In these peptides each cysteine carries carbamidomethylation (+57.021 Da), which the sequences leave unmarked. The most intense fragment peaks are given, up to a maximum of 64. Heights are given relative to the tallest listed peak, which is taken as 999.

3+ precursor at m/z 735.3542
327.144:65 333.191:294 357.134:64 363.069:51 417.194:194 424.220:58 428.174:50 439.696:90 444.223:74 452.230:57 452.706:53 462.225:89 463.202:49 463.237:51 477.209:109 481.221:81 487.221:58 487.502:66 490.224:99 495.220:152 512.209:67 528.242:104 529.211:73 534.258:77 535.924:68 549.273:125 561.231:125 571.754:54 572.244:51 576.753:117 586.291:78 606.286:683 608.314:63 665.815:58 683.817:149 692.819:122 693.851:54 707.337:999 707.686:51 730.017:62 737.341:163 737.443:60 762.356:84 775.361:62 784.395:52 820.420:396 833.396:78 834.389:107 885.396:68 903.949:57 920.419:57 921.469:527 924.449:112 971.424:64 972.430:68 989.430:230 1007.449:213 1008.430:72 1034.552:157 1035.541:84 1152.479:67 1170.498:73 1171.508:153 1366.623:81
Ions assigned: y2 (333.191) | b8^2+ (417.194) | y3-H2O (444.223) | y8-H2O^2+ (452.230) | b10-H2O^2+ (495.220) | b5 (528.242) | y4 (549.273) | b11-H2O^2+ (576.753) | y5 (606.286) | b13-H2O^2+ (683.817) | b13^2+ (692.819) | y6 (707.337) | b7 (762.356) | y7 (820.420) | b9 (920.419) | y8 (921.469) | b10-H2O (989.430) | b10 (1007.449) | y9 (1034.552) | b11-H2O (1152.479) | b11 (1170.498) | b13-H2O (1366.623)
Likeliest peptide: [Gln->pyro-Glu]-QSNSKYAASSYLTLTGSEWK 0.99
PTMs: cyclisation to pyroglutamate on the N-terminus | Elemental formula: C98H146N24O34 | Precursor mass error: -1.2 ppm | Precursor neutral mass: 2203.041 Da | Residues the ladder does not order: Q1-K5, Y6-A7, S17-E18, W19-K20

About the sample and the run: The sample derives from Ovis aries. The protein sample was treated with trypsin for digestion. The mass spectrometer was timsTOF Pro.